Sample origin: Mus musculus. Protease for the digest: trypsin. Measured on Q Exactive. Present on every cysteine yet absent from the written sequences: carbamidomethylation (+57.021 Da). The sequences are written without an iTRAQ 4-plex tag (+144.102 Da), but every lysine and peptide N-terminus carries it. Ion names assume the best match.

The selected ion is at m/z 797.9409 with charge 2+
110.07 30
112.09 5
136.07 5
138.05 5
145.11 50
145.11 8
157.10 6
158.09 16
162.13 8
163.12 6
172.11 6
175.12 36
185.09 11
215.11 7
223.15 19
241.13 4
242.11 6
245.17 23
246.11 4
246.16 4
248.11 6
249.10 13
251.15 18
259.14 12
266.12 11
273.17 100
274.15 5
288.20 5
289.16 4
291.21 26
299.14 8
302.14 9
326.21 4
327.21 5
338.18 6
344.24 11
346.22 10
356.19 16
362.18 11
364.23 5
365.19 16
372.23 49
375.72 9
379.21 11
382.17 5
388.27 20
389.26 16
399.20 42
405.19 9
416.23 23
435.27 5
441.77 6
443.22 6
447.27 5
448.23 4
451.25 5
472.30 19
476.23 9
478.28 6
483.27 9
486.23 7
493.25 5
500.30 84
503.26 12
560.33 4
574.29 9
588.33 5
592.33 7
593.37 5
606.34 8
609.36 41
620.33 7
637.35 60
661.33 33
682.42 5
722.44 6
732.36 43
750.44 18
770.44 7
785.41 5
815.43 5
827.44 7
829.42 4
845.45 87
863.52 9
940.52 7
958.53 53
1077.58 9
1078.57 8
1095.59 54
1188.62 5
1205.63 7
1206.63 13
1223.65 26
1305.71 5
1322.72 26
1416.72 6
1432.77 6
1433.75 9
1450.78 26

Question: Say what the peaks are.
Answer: 175.12 y1; 416.23 y4; 503.26 y5; 574.29 y6; 661.33 y7; 732.36 y8; 845.45 y9; 958.53 y10; 1095.59 y11; 1223.65 y12; 1322.72 y13; 273.17 b1; 372.23 b2; 500.30 b3; 637.35 b4; 750.44 b5; 863.52 b6; 158.09 y1-NH3; 215.11 y2-NH3; 302.14 y3-NH3; 399.20 y4-NH3; 486.23 y5-NH3; 827.44 y9-H2O; 940.52 y10-H2O; 1077.58 y11-H2O; 1078.57 y11-NH3; 1205.63 y12-H2O; 1206.63 y12-NH3; 483.27 b3-NH3; 620.33 b4-NH3; 245.17 a1; 344.24 a2; 472.30 a3; 609.36 a4; 722.44 a5; 157.10 int SP-CO; 185.09 int SP; 223.15 int HI-CO; 242.11 int PSG; 246.11 int SAS; 251.15 int HI; 266.12 int QH; 364.23 int HIL; 365.19 int VQH; 379.21 int QHI; 435.27 int HILA; 478.28 int VQHI; 110.07 Imm-H; 112.09 Imm-R-NH3; 145.11 whole tag

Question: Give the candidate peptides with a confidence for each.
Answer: QVQHILASASPSGR
Probability: 0.99

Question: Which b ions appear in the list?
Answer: b1, b2, b3, b4, b5 and b6.

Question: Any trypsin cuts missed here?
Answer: Missed cleavages: none.